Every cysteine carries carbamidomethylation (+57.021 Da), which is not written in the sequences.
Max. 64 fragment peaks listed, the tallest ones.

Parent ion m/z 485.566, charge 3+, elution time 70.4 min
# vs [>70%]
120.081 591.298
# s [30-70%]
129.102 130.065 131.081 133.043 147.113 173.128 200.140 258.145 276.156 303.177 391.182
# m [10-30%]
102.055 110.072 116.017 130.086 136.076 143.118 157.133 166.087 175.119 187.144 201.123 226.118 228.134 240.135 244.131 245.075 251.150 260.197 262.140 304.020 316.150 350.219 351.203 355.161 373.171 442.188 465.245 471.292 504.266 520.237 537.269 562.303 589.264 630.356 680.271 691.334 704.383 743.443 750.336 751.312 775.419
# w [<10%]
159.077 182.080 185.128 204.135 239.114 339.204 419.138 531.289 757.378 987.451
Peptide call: DKEFCALSLDEK - 99%
PTMs: only the fixed ones
Molecular formula: C62H99N15O23S
Theoretical neutral mass: 1453.6759 Da
Explained intensity: 57%
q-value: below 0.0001
Protein: site-specific DNA-methyltransferase (adenine-specific) (HCBAA847_2191, A0AAI8MQA0)
Organism: Helicobacter cinaedi
Explained peaks:
- 102.055: E immonium
- 120.081: F immonium
- 129.102: y1-H2O
- 130.086: y1-NH3
- 133.043: C(cam) immonium
- 147.113: y1
- 157.133: internal-AL-CO
- 173.128: internal-LS-CO
- 185.128: internal-AL
- 201.123: internal-LS
- 226.118: b2-H2O
- 244.131: b2
- 245.075: internal-DE
- 258.145: y2-H2O
- 276.156: y2
- 316.150: internal-SLD
- 355.161: b3-H2O
- 373.171: b3
- 391.182: y3
- 504.266: y4
- 520.237: b4
- 591.298: y5
- 680.271: b5
- 704.383: y6
- 751.312: b6
- 775.419: y7

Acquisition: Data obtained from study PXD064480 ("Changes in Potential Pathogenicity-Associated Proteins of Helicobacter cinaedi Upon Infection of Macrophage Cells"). Organism: Helicobacter cinaedi CCUG 18818 = ATCC BAA-847. The sample: strain: ATCC BAA-847. Peptides were produced with trypsin as the protease. The measurements were made on Q Exactive HF.